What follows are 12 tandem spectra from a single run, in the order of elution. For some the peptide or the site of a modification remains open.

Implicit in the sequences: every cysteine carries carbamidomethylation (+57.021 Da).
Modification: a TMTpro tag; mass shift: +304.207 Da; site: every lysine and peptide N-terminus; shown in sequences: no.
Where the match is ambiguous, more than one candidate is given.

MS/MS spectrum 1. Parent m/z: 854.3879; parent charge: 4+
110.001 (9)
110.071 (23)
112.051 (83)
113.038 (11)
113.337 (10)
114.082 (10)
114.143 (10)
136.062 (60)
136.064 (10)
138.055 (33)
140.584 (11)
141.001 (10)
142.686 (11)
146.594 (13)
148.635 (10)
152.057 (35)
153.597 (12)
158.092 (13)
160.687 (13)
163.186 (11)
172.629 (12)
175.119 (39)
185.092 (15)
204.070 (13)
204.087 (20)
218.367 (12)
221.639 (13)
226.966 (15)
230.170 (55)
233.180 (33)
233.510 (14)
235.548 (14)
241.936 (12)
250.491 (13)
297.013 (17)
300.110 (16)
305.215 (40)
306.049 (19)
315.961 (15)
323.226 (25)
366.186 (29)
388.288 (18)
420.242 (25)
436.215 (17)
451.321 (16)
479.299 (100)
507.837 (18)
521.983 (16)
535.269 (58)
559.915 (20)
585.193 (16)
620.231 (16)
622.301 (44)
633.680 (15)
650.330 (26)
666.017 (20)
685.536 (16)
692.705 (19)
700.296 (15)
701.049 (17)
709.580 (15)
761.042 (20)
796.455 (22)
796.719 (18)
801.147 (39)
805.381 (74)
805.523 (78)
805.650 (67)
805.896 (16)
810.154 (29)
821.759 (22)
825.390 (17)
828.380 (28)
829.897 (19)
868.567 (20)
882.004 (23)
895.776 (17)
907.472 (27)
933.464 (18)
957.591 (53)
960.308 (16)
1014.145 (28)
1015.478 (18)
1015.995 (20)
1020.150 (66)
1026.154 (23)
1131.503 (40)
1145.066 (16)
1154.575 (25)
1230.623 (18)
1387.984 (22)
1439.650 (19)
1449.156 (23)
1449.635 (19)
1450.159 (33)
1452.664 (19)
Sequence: DDSHS(ph)AEDS(ph)EDEKEDHKNVR
How sure: good, 90%
Modifications: phosphorylation on S5 and phosphorylation on S9 | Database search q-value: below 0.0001 | Organism: Homo sapiens
Identified fragments: y1 (175.119), y5 (957.591), y5++ (479.299), y9++ (882.004), b1 (420.242), b2 (535.269), b3 (622.301), y1-NH3 (158.092), y19-H3PO4++ (1449.156), b5-H3PO4 (828.380), parent-H3PO4++++ (829.897), immonium H (110.071), cleaved tag (305.215)

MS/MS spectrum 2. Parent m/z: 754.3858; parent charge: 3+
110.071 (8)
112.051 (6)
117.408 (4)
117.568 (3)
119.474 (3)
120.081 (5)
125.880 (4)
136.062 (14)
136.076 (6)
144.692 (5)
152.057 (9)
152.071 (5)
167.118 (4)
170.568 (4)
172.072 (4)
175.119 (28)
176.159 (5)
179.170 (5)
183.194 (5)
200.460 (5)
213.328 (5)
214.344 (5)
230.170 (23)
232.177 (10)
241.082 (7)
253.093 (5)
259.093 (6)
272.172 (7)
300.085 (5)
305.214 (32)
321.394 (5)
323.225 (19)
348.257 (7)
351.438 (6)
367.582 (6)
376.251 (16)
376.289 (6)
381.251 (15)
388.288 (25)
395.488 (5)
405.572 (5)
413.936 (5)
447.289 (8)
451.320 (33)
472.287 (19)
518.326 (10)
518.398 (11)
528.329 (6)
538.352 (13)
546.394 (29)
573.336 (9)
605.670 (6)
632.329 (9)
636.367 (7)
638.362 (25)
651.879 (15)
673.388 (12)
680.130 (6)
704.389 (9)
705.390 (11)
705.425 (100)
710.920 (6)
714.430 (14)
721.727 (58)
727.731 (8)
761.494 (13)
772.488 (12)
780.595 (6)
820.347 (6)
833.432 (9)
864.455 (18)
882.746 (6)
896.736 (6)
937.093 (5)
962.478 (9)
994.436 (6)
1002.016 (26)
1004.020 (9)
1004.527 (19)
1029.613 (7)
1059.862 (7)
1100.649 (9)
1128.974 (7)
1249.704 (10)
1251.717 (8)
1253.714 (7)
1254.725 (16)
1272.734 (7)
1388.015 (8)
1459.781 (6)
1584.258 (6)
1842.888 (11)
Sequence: AAAGEEETAAAGS(ph)PGRK
How sure: firm, 99%
Modifications: phosphorylation on S13 | Organism: Homo sapiens
Identified fragments: y1 (451.320), y4 (761.494), y4++ (381.251), b1 (376.251), b2 (447.289), b3 (518.326), b5 (704.389), b6 (833.432), b7 (962.478), y8-H3PO4 (1029.613), y9-H3PO4 (1100.649), y12-H3PO4 (1459.781), a1 (348.257), parent-H3PO4+++ (721.727), cleaved tag (305.214)

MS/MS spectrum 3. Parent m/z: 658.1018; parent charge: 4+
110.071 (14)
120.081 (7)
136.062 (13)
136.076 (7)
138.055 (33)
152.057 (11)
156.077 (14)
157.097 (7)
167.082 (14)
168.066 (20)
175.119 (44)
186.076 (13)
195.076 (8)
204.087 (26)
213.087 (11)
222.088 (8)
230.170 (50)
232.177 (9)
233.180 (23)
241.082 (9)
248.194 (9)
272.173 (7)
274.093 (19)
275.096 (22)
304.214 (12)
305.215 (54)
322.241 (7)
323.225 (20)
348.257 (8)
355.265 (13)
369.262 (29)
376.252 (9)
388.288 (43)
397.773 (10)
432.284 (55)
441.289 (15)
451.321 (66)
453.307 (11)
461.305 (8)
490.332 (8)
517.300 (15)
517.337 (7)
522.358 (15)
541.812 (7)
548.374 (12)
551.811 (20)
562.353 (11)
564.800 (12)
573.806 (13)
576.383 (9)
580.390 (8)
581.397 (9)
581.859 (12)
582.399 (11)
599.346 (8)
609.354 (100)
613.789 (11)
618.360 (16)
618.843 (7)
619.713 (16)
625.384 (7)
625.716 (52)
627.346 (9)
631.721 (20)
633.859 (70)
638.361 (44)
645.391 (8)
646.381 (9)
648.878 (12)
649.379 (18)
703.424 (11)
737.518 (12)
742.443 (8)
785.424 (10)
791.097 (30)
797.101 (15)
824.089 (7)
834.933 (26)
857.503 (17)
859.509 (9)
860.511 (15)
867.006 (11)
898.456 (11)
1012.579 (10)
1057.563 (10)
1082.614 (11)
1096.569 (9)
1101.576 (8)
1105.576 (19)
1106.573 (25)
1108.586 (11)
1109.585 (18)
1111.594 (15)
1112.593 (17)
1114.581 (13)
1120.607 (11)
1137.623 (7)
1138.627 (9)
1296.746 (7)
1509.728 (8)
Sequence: KGS(ph)PCDTLASSTEKR
How sure: good, 90%
Modifications: phosphorylation on S3 | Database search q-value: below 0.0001 | Organism: Homo sapiens
Identified fragments: y1 (175.119), y2++ (304.214), y7 (1082.614), y7++ (541.812), y9 (1296.746), y9++ (648.878), y12++ (834.933), b1 (737.518), b1++ (369.262), b2++ (397.773), b3-H3PO4++ (432.284), cleaved tag (305.215), y9++ iso1 (649.379)

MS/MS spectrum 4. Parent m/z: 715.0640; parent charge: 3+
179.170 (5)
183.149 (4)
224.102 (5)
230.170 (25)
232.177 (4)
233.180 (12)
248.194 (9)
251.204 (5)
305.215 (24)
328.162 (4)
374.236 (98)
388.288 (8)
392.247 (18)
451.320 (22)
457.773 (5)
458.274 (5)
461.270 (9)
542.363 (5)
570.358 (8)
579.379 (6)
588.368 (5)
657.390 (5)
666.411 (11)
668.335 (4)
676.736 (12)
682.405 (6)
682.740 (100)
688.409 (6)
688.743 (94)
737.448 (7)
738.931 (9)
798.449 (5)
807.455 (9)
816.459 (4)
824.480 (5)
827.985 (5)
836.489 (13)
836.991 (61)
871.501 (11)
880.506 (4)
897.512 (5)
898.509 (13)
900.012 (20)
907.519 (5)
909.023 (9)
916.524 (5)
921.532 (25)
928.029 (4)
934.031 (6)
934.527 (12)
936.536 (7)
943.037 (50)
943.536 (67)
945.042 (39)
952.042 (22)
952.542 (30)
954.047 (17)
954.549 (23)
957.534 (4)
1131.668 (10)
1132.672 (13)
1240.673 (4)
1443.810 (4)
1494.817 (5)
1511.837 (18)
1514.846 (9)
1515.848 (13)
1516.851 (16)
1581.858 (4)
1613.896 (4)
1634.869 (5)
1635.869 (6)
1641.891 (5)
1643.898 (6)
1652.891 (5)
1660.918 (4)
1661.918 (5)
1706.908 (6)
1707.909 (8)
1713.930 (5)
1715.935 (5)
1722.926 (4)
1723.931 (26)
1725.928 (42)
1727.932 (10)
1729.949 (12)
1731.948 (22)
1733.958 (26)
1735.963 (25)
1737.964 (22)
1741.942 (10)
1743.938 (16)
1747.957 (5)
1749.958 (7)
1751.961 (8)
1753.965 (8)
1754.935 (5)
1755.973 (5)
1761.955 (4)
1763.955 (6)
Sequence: S(ph)PVSTRPLPSASQK
How sure: good, 85%
Other candidates: SPVS(ph)TRPLPSASQK [speculative, 5%]
Modifications: phosphorylation on S1 | Organism: Homo sapiens
Identified fragments for the leading candidate: y1 (451.320), y2 (579.379), y3 (666.411), y4 (737.448), y5 (824.480), y6 (921.532), y6++ (461.270), y8 (1131.668), y13++ (836.489), b3 (668.335), y5-NH3 (807.455), b3-H3PO4 (570.358), b4-H3PO4 (657.390), b6-H3PO4++ (457.773), parent-H3PO4+++ (682.405), cleaved tag (305.215), b6-H3PO4++ iso1 (458.274), y8 iso1 (1132.672)

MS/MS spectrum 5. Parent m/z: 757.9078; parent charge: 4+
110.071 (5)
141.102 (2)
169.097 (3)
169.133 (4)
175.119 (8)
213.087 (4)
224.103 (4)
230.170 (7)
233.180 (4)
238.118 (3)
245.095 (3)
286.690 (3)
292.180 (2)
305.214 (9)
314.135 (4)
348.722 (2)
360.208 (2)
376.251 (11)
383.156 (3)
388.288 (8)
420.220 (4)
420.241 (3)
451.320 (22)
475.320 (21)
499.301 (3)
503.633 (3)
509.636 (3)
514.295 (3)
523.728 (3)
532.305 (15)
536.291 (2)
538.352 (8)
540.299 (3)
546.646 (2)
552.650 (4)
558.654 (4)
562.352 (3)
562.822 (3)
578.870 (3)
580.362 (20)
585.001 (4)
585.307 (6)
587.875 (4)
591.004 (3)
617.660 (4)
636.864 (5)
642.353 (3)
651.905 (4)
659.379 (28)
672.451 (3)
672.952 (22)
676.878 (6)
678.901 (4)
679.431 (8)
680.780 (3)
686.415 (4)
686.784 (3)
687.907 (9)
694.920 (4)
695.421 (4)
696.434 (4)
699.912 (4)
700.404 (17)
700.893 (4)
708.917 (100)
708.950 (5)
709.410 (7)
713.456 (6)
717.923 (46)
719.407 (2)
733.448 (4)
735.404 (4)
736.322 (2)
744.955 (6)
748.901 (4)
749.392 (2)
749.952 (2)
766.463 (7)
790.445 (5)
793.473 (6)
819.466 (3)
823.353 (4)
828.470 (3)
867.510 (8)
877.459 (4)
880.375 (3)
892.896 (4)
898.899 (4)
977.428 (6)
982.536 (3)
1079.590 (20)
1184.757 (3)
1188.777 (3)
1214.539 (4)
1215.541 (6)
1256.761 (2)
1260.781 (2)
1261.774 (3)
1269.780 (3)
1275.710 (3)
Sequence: ASS(ph)PIKQSHEPVPDTSVEK
How sure: good, 85%
Other candidates: AS(ph)SPIKQSHEPVPDTSVEK [speculative, 10%]
Modifications: phosphorylation on S3 | Organism: Homo sapiens
Identified fragments for the leading candidate: y1 (451.320), y2 (580.362), y3 (679.431), y4 (766.463), y5 (867.510), y6 (982.536), y7 (1079.590), y7++ (540.299), y9 (1275.710), b1 (376.251), b6++ (636.864), b7++ (700.893), b10++ (877.459), b10+++ (585.307), b11+++ (617.660), y2-H2O (562.352), b3-H3PO4 (532.305), b6-H3PO4++ (587.875), b7-H3PO4++ (651.905), b8-H3PO4++ (695.421), b8-H2O++ (735.404), b10-H3PO4++ (828.470), int. PDT (314.135), immonium H (110.071), cleaved tag (305.214)

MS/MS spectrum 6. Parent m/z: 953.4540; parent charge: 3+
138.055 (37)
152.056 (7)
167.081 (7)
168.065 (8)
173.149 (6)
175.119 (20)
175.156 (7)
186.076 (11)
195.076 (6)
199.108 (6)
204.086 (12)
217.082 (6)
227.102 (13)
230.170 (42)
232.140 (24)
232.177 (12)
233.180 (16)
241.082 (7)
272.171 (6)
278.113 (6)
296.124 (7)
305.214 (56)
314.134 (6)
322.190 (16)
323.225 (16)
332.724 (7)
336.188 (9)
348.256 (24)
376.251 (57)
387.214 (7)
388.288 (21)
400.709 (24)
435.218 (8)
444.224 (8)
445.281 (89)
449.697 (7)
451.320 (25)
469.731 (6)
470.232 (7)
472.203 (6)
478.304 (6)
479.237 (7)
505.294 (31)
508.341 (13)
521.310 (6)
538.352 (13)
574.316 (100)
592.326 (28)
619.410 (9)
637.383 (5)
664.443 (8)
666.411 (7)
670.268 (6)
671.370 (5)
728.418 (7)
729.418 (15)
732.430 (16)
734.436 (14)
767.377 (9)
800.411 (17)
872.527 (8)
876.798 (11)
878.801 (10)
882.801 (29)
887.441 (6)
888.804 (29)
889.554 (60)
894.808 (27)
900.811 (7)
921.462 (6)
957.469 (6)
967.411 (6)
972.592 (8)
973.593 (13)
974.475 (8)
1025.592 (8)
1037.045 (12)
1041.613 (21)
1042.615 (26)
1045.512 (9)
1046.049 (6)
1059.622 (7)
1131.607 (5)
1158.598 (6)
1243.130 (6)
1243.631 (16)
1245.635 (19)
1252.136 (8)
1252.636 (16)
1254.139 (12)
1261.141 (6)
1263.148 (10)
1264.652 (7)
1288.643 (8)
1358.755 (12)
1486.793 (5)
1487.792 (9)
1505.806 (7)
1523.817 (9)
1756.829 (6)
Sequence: AES(ph)PESSAIESTQST(ph)PQKGR
How sure: good, 90%
Other candidates: AES(ph)PESSAIESTQS(ph)TPQKGR [speculative, 5%]
Modifications: phosphorylation on S3 and phosphorylation on T15 | Organism: Homo sapiens
Identified fragments for the leading candidate: y1 (175.119), y2 (232.140), y3 (664.443), y3++ (332.724), y5 (889.554), y5++ (445.281), y16++ (1045.512), b1 (376.251), b2 (505.294), y5-NH3 (872.527), y6-H3PO4 (972.592), y7-H3PO4 (1059.622), b3-H3PO4 (574.316), b4-H3PO4 (671.370), b5-H3PO4 (800.411), b6-H3PO4 (887.441), b6-H2O (967.411), b7-H3PO4 (974.475), b9-H3PO4 (1158.598), a1 (348.256), int. PES-H2O (296.124), int. PES (314.134), int. PESSA (472.203), cleaved tag (305.214)

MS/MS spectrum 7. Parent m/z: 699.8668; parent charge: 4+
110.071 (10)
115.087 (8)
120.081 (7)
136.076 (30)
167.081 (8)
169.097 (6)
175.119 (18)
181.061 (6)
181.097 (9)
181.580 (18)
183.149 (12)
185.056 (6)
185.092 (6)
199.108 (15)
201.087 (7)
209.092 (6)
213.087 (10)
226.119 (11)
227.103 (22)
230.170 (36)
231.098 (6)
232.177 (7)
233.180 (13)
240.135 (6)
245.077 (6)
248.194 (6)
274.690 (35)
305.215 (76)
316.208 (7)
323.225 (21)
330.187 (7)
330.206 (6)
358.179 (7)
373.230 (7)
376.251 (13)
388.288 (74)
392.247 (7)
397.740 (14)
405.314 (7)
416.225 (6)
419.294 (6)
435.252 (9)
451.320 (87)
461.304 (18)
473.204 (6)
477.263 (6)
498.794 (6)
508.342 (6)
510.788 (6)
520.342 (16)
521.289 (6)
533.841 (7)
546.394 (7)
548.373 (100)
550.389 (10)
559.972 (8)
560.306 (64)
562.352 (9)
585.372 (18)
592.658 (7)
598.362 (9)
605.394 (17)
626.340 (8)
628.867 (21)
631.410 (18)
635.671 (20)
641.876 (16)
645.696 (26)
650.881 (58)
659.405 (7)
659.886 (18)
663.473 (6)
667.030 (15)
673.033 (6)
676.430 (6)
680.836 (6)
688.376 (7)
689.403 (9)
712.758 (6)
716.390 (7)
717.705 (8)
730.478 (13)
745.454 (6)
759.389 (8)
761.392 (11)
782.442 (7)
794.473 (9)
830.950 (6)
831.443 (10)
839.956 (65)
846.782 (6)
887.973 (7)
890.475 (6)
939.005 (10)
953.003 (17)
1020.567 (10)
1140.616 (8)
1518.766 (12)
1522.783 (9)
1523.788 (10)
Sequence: RPKEEEWDPEYT(ph)PK
How sure: firm, 99%
Modifications: phosphorylation on T12 | Organism: Homo sapiens
Identified fragments: y1 (451.320), y2 (548.373), y2++ (274.690), b6++ (689.403), b7++ (782.442), b8++ (839.956), b8+++ (560.306), b9+++ (592.658), b10++ (953.003), b10+++ (635.671), y3-H3PO4 (631.410), y3-H3PO4++ (316.208), y4-H3PO4 (794.473), y4-H3PO4++ (397.740), y6-H3PO4 (1020.567), y6-H3PO4++ (510.788), b8-H2O++ (830.950), b8-NH3++ (831.443), int. PKE (659.405), immonium Y (136.076), cleaved tag (305.215)

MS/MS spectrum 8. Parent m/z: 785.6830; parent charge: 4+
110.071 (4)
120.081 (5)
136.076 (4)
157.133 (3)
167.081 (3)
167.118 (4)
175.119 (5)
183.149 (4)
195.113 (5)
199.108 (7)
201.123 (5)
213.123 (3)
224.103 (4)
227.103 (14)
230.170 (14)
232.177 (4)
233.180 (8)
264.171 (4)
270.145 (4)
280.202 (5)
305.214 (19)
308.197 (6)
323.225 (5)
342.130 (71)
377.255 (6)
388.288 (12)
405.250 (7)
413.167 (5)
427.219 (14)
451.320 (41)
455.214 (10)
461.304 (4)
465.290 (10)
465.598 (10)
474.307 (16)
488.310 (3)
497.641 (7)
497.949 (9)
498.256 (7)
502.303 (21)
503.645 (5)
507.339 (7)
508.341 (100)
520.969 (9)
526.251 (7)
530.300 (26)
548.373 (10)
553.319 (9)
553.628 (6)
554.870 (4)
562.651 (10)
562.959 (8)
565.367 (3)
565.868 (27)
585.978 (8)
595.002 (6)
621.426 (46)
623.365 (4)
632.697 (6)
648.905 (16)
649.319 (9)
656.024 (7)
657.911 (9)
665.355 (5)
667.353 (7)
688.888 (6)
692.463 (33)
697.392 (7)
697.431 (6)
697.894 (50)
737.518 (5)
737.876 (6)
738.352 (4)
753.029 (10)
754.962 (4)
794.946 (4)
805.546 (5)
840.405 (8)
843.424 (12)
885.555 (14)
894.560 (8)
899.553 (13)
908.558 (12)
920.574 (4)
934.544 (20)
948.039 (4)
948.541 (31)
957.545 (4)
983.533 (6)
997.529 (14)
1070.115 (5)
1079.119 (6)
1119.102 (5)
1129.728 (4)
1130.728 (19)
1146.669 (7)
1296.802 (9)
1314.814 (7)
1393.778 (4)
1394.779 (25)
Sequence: KGPRT(ph)PS(ph)PPPPIPEDIALGK
How sure: firm, 99%
Modifications: phosphorylation on T5 and phosphorylation on S7 | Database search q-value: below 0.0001 | Organism: Homo sapiens
Identified fragments: y1 (451.320), y2 (508.341), y3 (621.426), y4 (692.463), y5 (805.546), y6 (920.574), y8 (1146.669), b1 (737.518), b7+++ (498.256), b9+++ (562.959), b12++ (997.529), b12+++ (665.355), b5-H3PO4 (1130.728), b5-H3PO4++ (565.868), b7-H3PO4 (1394.779), b7-H3PO4++ (697.894), b7-H2O++ (737.876), b9-H3PO4++ (794.946), b12-H3PO4++ (948.541), b15-H3PO4++ (1119.102), int. PPI (308.197), int. PED (342.130), int. PPPI (405.250), int. IPED (455.214), int. PPPPI (502.303), int. PEDIA (526.251), int. PPIPED (649.319), cleaved tag (305.214)

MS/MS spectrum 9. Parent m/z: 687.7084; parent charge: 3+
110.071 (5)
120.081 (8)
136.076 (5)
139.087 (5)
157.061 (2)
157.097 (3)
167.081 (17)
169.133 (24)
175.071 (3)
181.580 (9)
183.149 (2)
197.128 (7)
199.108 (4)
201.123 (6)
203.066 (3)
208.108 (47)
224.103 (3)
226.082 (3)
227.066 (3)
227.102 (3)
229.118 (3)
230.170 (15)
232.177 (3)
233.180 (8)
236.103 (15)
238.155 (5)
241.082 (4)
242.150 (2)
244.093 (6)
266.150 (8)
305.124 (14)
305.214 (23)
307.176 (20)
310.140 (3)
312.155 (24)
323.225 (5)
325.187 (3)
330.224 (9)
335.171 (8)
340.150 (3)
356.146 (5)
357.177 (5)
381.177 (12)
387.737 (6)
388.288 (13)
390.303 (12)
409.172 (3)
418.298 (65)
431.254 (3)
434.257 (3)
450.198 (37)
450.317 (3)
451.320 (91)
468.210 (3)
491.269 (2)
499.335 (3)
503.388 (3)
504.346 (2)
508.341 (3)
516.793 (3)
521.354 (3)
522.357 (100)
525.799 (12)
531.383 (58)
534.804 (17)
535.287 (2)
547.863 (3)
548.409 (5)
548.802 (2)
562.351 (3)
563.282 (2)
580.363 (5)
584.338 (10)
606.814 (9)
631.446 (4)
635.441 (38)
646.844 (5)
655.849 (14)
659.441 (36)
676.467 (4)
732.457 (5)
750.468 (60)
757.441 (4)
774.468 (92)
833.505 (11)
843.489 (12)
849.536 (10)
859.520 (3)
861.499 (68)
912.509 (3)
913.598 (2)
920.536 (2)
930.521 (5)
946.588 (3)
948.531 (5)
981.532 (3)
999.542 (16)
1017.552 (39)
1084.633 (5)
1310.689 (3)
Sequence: LLQDSSS(ph)PVDLAK
How sure: firm, 98%
Modifications: phosphorylation on S7 | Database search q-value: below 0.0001 | Organism: Homo sapiens
Identified fragments: y1 (451.320), y2 (522.357), y3 (635.441), y4 (750.468), y5 (849.536), y6 (946.588), b1 (418.298), b2 (531.383), b3 (659.441), b4 (774.468), b5 (861.499), b6 (948.531), y2-H2O (504.346), y4-H2O (732.457), b4-NH3 (757.441), b5-H2O (843.489), b6-H2O (930.521), b7-H3PO4 (1017.552), a1 (390.303), a2 (503.388), a3 (631.446), a5 (833.505), a6 (920.536), int. SS-H2O (157.061), int. PV-CO (169.133), int. SS (175.071), int. PV (197.128), int. DL-CO (201.123), int. DS (203.066), int. DL (229.118), int. LQ (242.150), int. QD (244.093), int. PVD (312.155), int. LQD (357.177), cleaved tag (305.214)

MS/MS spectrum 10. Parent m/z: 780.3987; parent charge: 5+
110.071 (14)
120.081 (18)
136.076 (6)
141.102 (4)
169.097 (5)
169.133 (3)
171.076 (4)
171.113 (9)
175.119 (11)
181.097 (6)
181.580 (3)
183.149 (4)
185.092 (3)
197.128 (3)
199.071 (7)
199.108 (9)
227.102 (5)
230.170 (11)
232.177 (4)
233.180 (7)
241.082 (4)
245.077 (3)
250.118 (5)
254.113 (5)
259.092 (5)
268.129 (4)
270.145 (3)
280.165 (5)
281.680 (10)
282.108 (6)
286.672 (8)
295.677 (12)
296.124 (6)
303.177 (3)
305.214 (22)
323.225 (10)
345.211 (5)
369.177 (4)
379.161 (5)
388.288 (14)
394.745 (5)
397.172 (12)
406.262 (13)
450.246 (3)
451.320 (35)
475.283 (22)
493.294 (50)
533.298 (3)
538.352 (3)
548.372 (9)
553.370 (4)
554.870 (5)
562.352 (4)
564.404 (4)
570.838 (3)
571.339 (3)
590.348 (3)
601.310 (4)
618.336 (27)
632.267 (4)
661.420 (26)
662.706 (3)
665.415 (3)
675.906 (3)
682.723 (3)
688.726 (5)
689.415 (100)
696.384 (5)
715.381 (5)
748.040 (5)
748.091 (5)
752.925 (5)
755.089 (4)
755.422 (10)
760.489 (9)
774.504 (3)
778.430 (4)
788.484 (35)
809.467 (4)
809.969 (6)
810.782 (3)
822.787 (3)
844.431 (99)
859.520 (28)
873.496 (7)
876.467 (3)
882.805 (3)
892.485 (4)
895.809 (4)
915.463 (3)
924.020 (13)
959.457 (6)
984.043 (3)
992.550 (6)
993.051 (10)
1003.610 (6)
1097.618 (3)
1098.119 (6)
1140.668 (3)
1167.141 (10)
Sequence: TSPVVAPTS(ph)EPSS(ph)PLHTQLLKDPEPAFQR
How sure: speculative, 35%
Other candidates: TSPVVAPT(ph)SEPSS(ph)PLHTQLLKDPEPAFQR [speculative, 25%]; TSPVVAPTSEPS(ph)S(ph)PLHTQLLKDPEPAFQR [speculative, 20%]; TSPVVAPTS(ph)EPS(ph)SPLHTQLLKDPEPAFQR [speculative, 5%]
Organism: Homo sapiens
Identified fragments for the leading candidate: y1 (175.119), y2 (303.177), y3 (450.246), y5 (618.336), y7 (844.431), y8 (959.457), y9++ (696.384), y10++ (752.925), y11++ (809.467), y12++ (873.496), y13++ (924.020), y14++ (992.550), y16++ (1097.618), b1 (406.262), b2 (493.294), b3 (590.348), b4 (689.415), b5 (788.484), b6 (859.520), y5-NH3 (601.310), y14-NH3++ (984.043), b2-H2O (475.283), a3 (562.352), a4 (661.420), a5 (760.489), int. AP-CO (141.102), int. AP (169.097), int. PV-CO (169.133), int. VA (171.113), int. PT-H2O (181.097), int. SP (185.092), int. PV (197.128), int. PT (199.108), int. EP (227.102), int. APT (270.145), int. LLKD (774.504), immonium H (110.071), immonium F (120.081), cleaved tag (305.214), y11++ iso1 (809.969), y14++ iso1 (993.051), y16++ iso1 (1098.119)

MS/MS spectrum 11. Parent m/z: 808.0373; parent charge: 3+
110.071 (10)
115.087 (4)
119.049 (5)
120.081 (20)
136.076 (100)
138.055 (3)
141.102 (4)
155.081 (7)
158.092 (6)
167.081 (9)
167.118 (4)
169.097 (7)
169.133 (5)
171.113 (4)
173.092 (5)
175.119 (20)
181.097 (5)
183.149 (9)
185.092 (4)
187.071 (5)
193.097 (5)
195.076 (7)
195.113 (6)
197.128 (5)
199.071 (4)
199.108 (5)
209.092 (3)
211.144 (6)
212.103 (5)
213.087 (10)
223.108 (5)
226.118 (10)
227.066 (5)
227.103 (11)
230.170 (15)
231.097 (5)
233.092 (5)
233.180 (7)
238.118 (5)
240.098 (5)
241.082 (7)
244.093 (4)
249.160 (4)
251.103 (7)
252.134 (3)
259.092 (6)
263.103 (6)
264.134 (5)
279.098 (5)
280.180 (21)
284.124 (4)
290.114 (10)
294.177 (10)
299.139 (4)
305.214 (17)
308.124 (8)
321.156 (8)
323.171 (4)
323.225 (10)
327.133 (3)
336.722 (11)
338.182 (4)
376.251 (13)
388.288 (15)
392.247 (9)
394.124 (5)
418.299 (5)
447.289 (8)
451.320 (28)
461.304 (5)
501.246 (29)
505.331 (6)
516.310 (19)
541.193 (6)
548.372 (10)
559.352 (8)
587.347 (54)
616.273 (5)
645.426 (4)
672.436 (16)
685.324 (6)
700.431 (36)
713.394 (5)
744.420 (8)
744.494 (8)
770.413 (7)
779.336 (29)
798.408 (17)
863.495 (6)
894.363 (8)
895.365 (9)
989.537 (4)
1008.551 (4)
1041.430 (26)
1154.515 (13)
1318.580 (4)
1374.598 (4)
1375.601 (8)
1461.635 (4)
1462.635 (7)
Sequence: AAS(ph)AIYSGYIFDYDYYR
How sure: firm, 99%
Modifications: phosphorylation on S3 | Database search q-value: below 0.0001 | Organism: Homo sapiens
Identified fragments: y1 (175.119), y2 (338.182), y3 (501.246), y4 (616.273), y5 (779.336), y6 (894.363), y7 (1041.430), y8 (1154.515), y10 (1374.598), y11 (1461.635), b1 (376.251), b2 (447.289), b4 (685.324), b5 (798.408), y1-NH3 (158.092), y2-NH3 (321.156), b3-H3PO4 (516.310), b4-H3PO4 (587.347), b5-H3PO4 (700.431), b6-H3PO4 (863.495), a5 (770.413), int. YS-CO (223.108), int. YS-H2O (233.092), int. YS (251.103), int. FD (263.103), int. DY (279.098), int. YSG-H2O (290.114), int. YY-CO (299.139), int. YSG (308.124), int. YY (327.133), int. DYD (394.124), int. FDYD (541.193), immonium F (120.081), immonium Y (136.076), cleaved tag (305.214)

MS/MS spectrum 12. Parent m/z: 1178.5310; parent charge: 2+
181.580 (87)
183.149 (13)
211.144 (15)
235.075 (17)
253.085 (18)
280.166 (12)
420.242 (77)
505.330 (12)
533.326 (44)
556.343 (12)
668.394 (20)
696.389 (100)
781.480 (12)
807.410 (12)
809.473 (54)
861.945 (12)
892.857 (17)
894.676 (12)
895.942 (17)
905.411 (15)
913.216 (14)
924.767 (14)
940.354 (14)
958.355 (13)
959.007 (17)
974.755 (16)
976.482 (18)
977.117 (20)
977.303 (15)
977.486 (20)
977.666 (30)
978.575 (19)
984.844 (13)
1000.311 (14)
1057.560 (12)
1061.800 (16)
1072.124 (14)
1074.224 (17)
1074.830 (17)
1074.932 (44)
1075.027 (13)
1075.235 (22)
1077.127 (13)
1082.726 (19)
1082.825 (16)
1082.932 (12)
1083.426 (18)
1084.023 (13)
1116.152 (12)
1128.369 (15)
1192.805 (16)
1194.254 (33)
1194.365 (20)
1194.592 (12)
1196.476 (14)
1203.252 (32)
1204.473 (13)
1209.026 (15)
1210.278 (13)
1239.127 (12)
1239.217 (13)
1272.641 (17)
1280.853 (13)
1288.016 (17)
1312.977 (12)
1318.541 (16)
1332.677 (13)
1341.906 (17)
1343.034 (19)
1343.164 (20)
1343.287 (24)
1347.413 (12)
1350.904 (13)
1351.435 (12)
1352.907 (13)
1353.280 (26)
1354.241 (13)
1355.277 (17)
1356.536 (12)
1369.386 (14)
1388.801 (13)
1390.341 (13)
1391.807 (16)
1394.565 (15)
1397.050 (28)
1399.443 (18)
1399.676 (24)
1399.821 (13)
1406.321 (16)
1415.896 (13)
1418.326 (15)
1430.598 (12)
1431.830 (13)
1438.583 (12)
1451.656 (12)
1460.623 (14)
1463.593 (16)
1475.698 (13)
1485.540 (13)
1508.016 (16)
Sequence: DLYLPLSLDDSDS(ph)LGDSM(ox)
How sure: speculative, 35%
Other candidates: DLYLPLS(ph)LDDSDSLGDSM(ox) [speculative, 30%]; DLYLPLSLDDS(ph)DSLGDSM(ox) [speculative, 20%]
Organism: Homo sapiens
Identified fragments for the leading candidate: y2 (253.085), b1 (420.242), b2 (533.326), b3 (696.389), b4 (809.473), y2-H2O (235.075), a2 (505.330), a3 (668.394), a4 (781.480)

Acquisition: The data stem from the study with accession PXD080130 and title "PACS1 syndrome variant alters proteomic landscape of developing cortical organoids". Species: Homo sapiens. Sample details: material: cortical organoids. The proteins underwent trypsin digestion. Note that the data were acquired on Orbitrap Fusion Lumos with HCD fragmentation.